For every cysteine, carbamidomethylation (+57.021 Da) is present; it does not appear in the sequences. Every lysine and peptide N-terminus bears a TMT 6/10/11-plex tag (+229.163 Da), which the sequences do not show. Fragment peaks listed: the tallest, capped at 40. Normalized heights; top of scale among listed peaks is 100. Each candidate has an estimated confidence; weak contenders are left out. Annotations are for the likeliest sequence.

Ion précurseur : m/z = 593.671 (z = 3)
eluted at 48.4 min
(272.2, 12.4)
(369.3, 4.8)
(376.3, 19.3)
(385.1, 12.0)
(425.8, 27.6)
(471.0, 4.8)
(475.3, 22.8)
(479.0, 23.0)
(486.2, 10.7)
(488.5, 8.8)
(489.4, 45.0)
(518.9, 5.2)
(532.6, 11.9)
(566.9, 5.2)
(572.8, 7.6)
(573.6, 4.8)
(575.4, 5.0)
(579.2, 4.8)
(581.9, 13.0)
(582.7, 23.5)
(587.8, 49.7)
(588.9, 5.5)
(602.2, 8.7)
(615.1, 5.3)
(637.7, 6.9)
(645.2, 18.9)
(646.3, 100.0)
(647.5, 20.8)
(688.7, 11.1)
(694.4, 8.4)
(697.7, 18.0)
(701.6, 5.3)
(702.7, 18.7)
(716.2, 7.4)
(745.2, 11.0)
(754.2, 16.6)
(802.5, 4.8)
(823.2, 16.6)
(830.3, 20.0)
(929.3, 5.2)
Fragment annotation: 272.2 y(2) | 369.3 b(4)²⁺ | 385.1 y(3) | 425.8 b(5)²⁺ | 475.3 b(6)²⁺ | 486.2 y(4) | 518.9 b(7)²⁺ | 582.7 b(8)²⁺ | 587.8 prec-H2O³⁺ | 615.1 y(5) | 754.2 b(11)²⁺ | 830.3 y(7) | 929.3 y(8)
Candidate: HLQELVSQETLPR
Probability: 0.99
Explained intensity: 34% | Backbone bonds with an ion: 8 of 12 | From protein: Negative elongation factor B (Nelfb, Q8C4Y3) | Residues: 321-333 | Observed mass: 1777.991 Da

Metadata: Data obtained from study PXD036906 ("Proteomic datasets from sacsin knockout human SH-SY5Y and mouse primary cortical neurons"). Taxonomy: Mus musculus. Proteins were proteolysed with trypsin. Fragmentation technique: CID. Fragment tolerance: 0.5 m/z.